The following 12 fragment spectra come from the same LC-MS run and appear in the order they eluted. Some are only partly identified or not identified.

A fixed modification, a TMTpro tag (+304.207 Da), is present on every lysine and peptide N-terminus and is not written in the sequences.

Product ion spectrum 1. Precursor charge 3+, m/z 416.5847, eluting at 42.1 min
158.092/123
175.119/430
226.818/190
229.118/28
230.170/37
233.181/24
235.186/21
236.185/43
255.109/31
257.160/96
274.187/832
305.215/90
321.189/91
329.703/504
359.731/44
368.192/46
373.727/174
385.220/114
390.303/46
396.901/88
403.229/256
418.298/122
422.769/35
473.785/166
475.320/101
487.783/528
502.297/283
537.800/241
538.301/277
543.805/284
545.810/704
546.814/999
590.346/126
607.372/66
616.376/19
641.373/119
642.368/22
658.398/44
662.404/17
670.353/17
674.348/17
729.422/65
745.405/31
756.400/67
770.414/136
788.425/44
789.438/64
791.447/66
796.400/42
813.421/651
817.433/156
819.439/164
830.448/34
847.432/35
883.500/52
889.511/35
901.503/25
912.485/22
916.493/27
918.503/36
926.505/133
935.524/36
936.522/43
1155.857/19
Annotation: y1-NH3 at 158.092; y1 at 175.119; internal VE at 229.118; y2-NH3 at 257.160; y2 at 274.187; whole tag at 305.215; y5-NH3^2+ at 321.189; y5^2+ at 329.703; b4^2+ at 373.727; y3-H2O at 385.220; a1 at 390.303; y3 at 403.229; b1 at 418.298; b2 at 475.320; b6^2+ at 487.783; y4 at 502.297; b3 at 590.346; y5-NH3 at 641.373; y5 at 658.398; b4-NH3 at 729.422; y6-NH3 at 756.400; y7-NH3 at 813.421; y7 at 830.448
First choice: LGDRVEVR
Posterior probability: 99%
Error: +0.4 ppm
Precursor neutral mass: 1246.732 Da

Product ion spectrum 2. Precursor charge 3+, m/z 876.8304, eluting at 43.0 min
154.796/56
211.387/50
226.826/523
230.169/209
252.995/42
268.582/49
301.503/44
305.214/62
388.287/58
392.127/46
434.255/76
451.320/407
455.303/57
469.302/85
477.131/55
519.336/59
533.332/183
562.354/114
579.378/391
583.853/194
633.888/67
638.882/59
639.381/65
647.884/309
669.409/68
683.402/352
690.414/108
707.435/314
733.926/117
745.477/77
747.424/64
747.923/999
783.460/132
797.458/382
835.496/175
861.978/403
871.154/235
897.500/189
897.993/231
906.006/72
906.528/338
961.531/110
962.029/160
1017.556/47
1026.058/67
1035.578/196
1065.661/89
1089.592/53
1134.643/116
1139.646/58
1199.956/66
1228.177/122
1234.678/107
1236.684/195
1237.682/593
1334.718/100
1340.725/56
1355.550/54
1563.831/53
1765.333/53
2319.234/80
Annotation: whole tag at 305.214; b1 at 434.255; y1 at 451.320; b3^2+ at 469.302; b4^2+ at 533.332; y2-NH3 at 562.354; y2 at 579.378; b5^2+ at 583.853; b6-H2O^2+ at 638.882; b6-H2O^2+ 13C at 639.381; b6^2+ at 647.884; b7^2+ at 683.402; y3-NH3 at 690.414; y3 at 707.435; b8^2+ at 747.923; b9^2+ at 797.458; y4 at 835.496; b10^2+ at 861.978; precursor-NH3^3+ at 871.154; b11^2+ at 897.500; y5 at 906.528; b12^2+ at 961.531; b12^2+ 13C at 962.029; y6-H2O at 1017.556; y6 at 1035.578; b4 at 1065.661; b14^2+ at 1089.592; y7 at 1134.643; y9 at 1334.718; y11 at 1563.831
First choice: EKAQTQAEVEAQQQK
Posterior probability: 99%
Error: -0.3 ppm
Precursor neutral mass: 2627.469 Da

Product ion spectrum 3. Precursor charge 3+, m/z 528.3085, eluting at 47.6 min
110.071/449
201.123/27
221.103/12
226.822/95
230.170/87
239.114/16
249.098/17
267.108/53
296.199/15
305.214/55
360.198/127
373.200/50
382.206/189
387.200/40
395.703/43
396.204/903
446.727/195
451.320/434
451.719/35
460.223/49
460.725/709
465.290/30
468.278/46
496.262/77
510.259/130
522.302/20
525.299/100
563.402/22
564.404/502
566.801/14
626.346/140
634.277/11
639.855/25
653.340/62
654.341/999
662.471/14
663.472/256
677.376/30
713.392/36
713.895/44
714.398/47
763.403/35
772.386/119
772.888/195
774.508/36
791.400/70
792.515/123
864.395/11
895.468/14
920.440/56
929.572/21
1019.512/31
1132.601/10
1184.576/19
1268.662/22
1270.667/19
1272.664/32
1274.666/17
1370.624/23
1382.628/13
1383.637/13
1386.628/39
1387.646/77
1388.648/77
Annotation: immonium H at 110.071; internal EH-CO at 239.114; internal EH-H2O at 249.098; internal EH at 267.108; whole tag at 305.214; b4-H2O^2+ at 387.200; b4^2+ at 396.204; y1 at 451.320; b5-H2O^2+ at 451.719; b5^2+ at 460.725; y5^2+ at 465.290; b1 at 468.278; b6^2+ at 510.259; precursor-H2O^3+ at 522.302; b2 at 525.299; y2 at 564.404; b7^2+ at 566.801; a3 at 626.346; b3 at 654.341; y3 at 663.472; a4 at 763.403; y4-H2O at 774.508; b4 at 791.400; y4 at 792.515; b5 at 920.440; y5 at 929.572; b6 at 1019.512; b7 at 1132.601
First choice: YGEHEVLK
Posterior probability: 99%
Error: +1.6 ppm
Precursor neutral mass: 1581.904 Da

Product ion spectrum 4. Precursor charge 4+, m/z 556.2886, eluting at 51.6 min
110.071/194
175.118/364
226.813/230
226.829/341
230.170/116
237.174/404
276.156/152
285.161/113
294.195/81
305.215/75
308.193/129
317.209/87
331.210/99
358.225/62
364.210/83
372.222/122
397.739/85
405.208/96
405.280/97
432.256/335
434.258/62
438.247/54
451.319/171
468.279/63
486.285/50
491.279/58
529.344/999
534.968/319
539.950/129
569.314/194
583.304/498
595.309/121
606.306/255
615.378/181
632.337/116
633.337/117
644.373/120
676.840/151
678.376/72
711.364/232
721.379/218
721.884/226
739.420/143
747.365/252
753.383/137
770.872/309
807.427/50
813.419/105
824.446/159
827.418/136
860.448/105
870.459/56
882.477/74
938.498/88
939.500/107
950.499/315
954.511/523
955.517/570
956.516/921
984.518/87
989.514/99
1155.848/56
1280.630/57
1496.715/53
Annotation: immonium H at 110.071; y1 at 175.118; y5-H2O^2+ at 276.156; y5^2+ at 285.161; whole tag at 305.215; y3 at 331.210; y4 at 432.256; b5^2+ at 438.247; b2 at 491.279; y5 at 569.314; b8^2+ at 595.309; b3 at 606.306; b9^2+ at 676.840; y7 at 739.420; b11^2+ at 770.872; b12^2+ at 827.418; y8 at 870.459
First choice: GEDLREQGYMGLHTVGR
Posterior probability: 99%
Error: +0.8 ppm
Precursor neutral mass: 2221.125 Da

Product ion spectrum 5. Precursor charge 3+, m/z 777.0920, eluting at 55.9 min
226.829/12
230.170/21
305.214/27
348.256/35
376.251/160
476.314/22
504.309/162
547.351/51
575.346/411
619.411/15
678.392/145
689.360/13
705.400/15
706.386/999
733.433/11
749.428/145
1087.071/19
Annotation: whole tag at 305.214
First choice: DFDVTTNATPEQVRK
Posterior probability: 60%
Precursor neutral mass: 2328.254 Da

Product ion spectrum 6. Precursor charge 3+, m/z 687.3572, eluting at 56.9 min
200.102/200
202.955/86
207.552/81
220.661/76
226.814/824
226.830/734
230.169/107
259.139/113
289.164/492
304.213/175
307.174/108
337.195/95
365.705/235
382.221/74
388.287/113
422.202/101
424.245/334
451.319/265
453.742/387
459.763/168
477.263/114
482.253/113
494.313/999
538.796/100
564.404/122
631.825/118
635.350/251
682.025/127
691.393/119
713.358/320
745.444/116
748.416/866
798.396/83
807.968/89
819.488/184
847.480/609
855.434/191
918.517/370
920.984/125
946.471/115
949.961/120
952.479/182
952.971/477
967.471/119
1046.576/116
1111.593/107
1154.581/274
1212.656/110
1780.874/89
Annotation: y2-NH3 at 259.139; y3-NH3 at 422.202; b5^2+ at 453.742; b6^2+ at 482.253; b7^2+ at 538.796; b9^2+ at 631.825; y5 at 635.350; b10^2+ at 713.358; y7 at 855.434; b6-NH3 at 946.471; y10 at 1154.581
First choice: RAQMDGLEGYPVYTR
Posterior probability: 90%
Error: +0.8 ppm
Precursor neutral mass: 2059.050 Da

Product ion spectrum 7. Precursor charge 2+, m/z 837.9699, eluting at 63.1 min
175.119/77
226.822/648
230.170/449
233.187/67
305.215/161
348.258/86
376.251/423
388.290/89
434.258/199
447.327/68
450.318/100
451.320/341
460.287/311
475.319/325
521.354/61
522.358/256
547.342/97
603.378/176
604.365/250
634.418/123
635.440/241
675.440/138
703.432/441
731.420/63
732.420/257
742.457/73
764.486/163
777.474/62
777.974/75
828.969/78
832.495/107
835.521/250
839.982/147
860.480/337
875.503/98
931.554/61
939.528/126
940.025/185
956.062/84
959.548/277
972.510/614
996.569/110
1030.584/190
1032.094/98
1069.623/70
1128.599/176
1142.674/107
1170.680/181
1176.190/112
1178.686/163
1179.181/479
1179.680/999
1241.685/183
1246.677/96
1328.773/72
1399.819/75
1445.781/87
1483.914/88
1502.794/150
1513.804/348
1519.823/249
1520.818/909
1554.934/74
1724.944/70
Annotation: y1 at 175.119; whole tag at 305.215; b1 at 434.258; y4 at 460.287; b2 at 547.342; b3 at 604.365; a4 at 675.440; b4 at 703.432; precursor-H2O^2+ at 828.969; y10 at 972.510; y12 at 1128.599; y13 at 1241.685
First choice: ELGVPASAADITAR
Posterior probability: 90%
Error: -1.2 ppm
Precursor neutral mass: 1673.925 Da

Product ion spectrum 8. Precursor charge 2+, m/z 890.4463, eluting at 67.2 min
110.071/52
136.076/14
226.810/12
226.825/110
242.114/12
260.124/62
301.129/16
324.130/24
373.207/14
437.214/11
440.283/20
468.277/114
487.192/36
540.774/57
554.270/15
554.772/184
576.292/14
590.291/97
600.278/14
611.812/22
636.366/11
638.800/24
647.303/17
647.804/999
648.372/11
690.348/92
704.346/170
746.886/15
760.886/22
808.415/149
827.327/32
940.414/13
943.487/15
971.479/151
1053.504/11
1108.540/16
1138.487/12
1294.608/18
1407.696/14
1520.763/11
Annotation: immonium H at 110.071; immonium Y at 136.076; y3-H2O at 242.114; y3 at 260.124; internal YH at 301.129; internal HAD at 324.130; y4 at 373.207; internal HADL at 437.214; a1 at 440.283; b1 at 468.277; internal DYHA at 487.192; b7^2+ at 554.772; b8^2+ at 590.291; b3 at 636.366; b9-H2O^2+ at 638.800; b9^2+ at 647.804; b10^2+ at 704.346; b11^2+ at 760.886; b5 at 808.415; a6 at 943.487; b6 at 971.479; b7 at 1108.540; b9 at 1294.608; b10 at 1407.696; b11 at 1520.763
First choice: YPAGDYHADLLPGS
Posterior probability: 99%
Error: -1.1 ppm
Precursor neutral mass: 1778.878 Da

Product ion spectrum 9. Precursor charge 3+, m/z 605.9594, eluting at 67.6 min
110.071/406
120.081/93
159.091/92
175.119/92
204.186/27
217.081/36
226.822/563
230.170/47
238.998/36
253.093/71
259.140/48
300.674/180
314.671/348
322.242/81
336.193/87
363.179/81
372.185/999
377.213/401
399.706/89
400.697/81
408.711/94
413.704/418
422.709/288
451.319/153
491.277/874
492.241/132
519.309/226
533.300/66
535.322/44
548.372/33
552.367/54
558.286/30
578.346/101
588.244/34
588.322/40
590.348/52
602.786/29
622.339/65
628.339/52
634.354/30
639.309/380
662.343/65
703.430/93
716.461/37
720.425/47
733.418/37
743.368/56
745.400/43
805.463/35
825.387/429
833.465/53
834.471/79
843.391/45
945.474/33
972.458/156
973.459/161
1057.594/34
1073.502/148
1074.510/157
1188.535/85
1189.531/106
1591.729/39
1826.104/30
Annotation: immonium H at 110.071; immonium F at 120.081; immonium W at 159.091; y1 at 175.119; internal DT at 217.081; internal DH at 253.093; y2-NH3 at 259.140; b3^2+ at 314.671; b4-H2O^2+ at 363.179; b4^2+ at 372.185; y3 at 377.213; b5-H2O^2+ at 413.704; b5^2+ at 422.709; b2 at 491.277; y4 at 492.241; b3 at 628.339; y5 at 639.309; b4 at 743.368; y6 at 825.387; y7 at 972.458; y7 13C at 973.459; y8 at 1073.502; y8 13C at 1074.510; y9 at 1188.535; y9 13C at 1189.531
First choice: ADHDTFWFDTTR
Posterior probability: 99%
Error: +0.8 ppm
Precursor neutral mass: 1814.856 Da

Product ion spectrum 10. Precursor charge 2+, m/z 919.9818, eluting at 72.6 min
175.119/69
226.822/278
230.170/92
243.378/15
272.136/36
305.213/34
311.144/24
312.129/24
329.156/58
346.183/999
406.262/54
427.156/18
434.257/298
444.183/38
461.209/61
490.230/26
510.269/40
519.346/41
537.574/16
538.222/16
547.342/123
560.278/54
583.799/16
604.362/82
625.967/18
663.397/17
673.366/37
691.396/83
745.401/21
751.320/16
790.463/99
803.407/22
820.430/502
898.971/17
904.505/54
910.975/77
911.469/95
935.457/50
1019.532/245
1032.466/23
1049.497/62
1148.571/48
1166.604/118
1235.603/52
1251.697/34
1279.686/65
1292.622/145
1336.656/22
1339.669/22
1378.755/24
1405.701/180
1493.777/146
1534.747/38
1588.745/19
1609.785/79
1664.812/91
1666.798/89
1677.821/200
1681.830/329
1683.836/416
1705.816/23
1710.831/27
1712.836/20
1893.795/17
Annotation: y1 at 175.119; y2-NH3 at 272.136; whole tag at 305.213; y3-NH3 at 329.156; y3 at 346.183; a1 at 406.262; b1 at 434.257; y4-NH3 at 444.183; y4 at 461.209; internal NDFI at 490.230; a2 at 519.346; b2 at 547.342; y5 at 560.278; b3 at 604.362; a4 at 663.397; y6 at 673.366; b4 at 691.396; b5 at 790.463; y7-NH3 at 803.407; y7 at 820.430; b6 at 904.505; precursor-H2O^2+ at 910.975; precursor-NH3^2+ at 911.469; y8 at 935.457; b7 at 1019.532; y9-NH3 at 1032.466; y9 at 1049.497; y10 at 1148.571; b8 at 1166.604; y11 at 1235.603; a9 at 1251.697; b9 at 1279.686; y12 at 1292.622; b10 at 1378.755; y13 at 1405.701; b11 at 1493.777
First choice: ELGSVNDFIVDGNR
Posterior probability: 99%
Error: -0.2 ppm
Precursor neutral mass: 1837.949 Da

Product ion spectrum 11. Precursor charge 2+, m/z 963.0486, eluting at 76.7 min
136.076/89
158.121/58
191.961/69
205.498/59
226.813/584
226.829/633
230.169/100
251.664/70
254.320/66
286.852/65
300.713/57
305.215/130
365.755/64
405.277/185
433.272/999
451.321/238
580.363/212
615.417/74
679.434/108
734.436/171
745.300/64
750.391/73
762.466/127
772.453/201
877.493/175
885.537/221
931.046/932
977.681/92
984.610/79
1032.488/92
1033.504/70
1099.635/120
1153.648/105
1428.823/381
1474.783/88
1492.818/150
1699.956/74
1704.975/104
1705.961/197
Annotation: whole tag at 305.215; a1 at 405.277; b1 at 433.272; y1 at 451.321; y2 at 580.363; a3 at 615.417; y3 at 679.434; y4-CH4SO at 762.466; b4 at 772.453; y5-CH4SO at 877.493; b5 at 885.537; precursor-CH4SO^2+ at 931.046; b6 at 984.610; b7 at 1099.635; y7 at 1153.648; y10-CH4SO at 1428.823; b10 at 1474.783; y10 at 1492.818
First choice: QPLELVDM[Oxidation]VEK
Posterior probability: 99%
Error: -0.5 ppm
Precursor neutral mass: 1924.083 Da

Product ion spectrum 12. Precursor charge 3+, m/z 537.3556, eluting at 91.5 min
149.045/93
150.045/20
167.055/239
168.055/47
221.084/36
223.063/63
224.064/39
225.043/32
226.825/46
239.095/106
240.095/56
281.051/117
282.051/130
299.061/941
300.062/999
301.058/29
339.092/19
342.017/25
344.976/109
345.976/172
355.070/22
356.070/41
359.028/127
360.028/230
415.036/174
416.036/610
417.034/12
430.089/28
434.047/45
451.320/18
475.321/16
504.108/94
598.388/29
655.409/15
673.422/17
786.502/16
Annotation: y1 at 451.320; b2 at 475.321; y2 at 598.388; b4-H2O at 655.409; b4 at 673.422; b5 at 786.502
First choice: GIPTLLLFK
Posterior probability: 90%
Error: -0.9 ppm
Precursor neutral mass: 1609.045 Da

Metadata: Digest: trypsin. What were the spectra measured on? Orbitrap Fusion Lumos.